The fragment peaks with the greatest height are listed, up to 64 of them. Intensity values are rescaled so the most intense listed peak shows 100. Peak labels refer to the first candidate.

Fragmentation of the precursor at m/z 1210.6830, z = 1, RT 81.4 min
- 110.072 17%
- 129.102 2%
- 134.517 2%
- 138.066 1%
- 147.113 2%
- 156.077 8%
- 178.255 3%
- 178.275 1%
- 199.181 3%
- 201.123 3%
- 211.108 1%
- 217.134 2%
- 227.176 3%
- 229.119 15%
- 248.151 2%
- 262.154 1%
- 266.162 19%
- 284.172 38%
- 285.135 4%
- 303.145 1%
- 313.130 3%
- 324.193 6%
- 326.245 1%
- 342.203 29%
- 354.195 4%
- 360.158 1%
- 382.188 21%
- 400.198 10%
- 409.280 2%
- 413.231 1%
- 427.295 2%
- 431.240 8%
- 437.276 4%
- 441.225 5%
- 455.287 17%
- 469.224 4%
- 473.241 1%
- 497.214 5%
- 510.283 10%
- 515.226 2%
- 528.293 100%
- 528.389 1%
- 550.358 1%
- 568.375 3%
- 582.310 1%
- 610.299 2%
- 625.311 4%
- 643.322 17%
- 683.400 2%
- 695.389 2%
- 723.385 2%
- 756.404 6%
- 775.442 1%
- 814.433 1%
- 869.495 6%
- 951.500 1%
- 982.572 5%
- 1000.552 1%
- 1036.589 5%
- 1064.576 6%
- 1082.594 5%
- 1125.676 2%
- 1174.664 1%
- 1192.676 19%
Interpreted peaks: {"y1": 147.113, "y2": 284.172, "y3": 431.240, "y4": 528.293, "y5": 643.322, "y6": 756.404, "y7": 869.495, "y8": 982.572, "b2": 229.119, "b3": 342.203, "b4": 455.287, "b5": 568.375, "b6": 683.400, "b9": 1064.576, "y1-H2O": 129.102, "y2-H2O": 266.162, "y3-H2O": 413.231, "y4-H2O": 510.283, "y5-H2O": 625.311, "b5-H2O": 550.358, "a2": 201.123, "a4": 427.295, "a9": 1036.589, "precursor-H2O": 1192.676, "int. IL-CO": 199.181, "int. IL": 227.176, "int. FH": 285.135, "int. VIL": 326.245, "int. DPF": 360.158, "int. PFH": 382.188, "int. IDPF": 473.241, "int. DPFH": 497.214, "Imm-H": 110.072}
Possible peptides:
1. EVILIDPFHK | 99%
Modified residues: none
Chemical formula: C58H91N13O15
Theoretical neutral mass: 1209.6758 Da
Matched intensity: 82%
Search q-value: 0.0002
Protein's organism: Homo sapiens
Neutral mass: 1209.676 Da
Residues whose order the peaks leave open: E1-V2

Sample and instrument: The sample was sourced from Homo sapiens. Sample conditions: clinical group: acute myeloid leukemia; extract: HLA-bound peptides (immunoprecipitation). The peptides were not produced by a protease digestion step. Which fragmentation method? HCD.